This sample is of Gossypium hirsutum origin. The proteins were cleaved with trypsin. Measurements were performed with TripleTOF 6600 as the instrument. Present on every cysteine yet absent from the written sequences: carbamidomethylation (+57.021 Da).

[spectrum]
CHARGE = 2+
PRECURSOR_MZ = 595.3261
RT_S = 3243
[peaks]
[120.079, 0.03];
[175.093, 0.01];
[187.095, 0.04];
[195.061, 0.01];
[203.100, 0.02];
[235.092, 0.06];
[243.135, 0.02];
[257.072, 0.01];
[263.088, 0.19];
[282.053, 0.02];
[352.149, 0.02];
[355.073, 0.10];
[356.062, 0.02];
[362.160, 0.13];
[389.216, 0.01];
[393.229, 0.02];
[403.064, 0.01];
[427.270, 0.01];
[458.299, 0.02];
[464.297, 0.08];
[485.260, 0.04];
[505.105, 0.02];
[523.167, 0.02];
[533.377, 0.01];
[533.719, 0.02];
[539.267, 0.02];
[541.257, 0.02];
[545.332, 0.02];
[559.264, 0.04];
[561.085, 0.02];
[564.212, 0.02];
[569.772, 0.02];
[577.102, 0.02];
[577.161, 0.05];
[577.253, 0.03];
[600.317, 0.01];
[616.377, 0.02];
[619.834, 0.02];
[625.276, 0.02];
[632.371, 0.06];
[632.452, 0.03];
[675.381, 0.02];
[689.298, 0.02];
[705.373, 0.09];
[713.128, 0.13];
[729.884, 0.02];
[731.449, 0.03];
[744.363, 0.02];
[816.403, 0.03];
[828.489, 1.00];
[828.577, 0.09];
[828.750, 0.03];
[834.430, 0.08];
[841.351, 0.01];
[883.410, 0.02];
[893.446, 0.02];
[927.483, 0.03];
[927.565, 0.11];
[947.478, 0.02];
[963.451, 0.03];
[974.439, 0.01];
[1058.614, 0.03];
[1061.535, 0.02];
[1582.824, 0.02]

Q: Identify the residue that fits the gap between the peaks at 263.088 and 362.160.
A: Observed difference: 99.072. Matching residue: valine (V). Residue mass: 99.068.

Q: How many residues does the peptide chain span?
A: Length: 11 residues.

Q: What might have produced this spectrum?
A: MMVPVSSIIGR
Assignment confidence: confident, 99%

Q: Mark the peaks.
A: 828.489 y8 | 263.088 b2 | 362.160 b3 | 927.565 y9 | 235.092 a2 | 632.371 y6 | 731.449 y7 | 1058.614 y10 | 545.332 y5

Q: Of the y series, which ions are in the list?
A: y5, y6, y7, y8, y9 and y10.

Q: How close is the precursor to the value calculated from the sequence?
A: With a calculated m/z of 595.3252, the error comes to +1.5 ppm.

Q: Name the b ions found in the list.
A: b2 and b3.

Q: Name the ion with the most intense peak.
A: The peak at m/z 828.489 belongs to y8, i.e. the last 8 residues (PVSSIIGR), charge 1+.